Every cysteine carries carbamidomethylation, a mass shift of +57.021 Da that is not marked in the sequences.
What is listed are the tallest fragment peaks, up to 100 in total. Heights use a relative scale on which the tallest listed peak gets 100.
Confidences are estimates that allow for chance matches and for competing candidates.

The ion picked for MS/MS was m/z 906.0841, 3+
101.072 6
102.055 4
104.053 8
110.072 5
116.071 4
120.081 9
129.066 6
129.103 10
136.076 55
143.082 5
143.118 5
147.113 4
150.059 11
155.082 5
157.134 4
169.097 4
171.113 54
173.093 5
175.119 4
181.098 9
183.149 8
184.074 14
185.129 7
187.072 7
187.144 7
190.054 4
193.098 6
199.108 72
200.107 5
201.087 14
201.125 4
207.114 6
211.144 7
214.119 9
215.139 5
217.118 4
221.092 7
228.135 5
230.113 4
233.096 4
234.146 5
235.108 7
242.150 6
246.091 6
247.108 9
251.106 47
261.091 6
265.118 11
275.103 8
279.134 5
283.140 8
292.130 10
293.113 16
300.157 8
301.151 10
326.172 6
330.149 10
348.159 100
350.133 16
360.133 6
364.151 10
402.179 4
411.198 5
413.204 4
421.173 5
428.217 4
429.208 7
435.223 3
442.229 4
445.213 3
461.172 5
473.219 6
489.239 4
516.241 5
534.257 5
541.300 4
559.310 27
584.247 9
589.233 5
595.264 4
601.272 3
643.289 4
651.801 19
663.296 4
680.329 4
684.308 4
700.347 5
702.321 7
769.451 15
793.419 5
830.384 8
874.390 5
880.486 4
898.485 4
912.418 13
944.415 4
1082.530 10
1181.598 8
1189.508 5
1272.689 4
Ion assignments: 150.059 y1, 251.106 y2, 348.159 y3, 129.066 b2, 301.151 b4, 429.208 b5, 589.233 b6, 702.321 b7, 830.384 b8, 944.415 b9, 1189.508 b11, 233.096 y2-H2O, 330.149 y3-H2O, 283.140 b4-H2O, 411.198 b5-H2O, 684.308 b7-H2O, 101.072 a2, 242.150 int ALG, 292.130 int GYA, 300.157 int EGI, 350.133 int YEG, 360.133 int NMN, 364.151 int YAE, 402.179 int QCL, 421.173 int GYAE, 473.219 int NMNL, 102.055 imm E, 104.053 imm M, 136.076 imm Y
Top hit: GAATQCLQNMNLALGYAEYEGIPTM
Estimated confidence: very likely, 90%
Chemical formula: C116H182N30O39S3 | Calculated mass: 2715.2343 Da | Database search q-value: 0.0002 | Source protein: Protein arg-6, mitochondrial (arg-6, P54898) | Protein positions: 847-871 | Organism: Neurospora crassa

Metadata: Organism of origin: Neurospora crassa. Proteins were proteolysed with trypsin. Mass spectrometer: Q Exactive.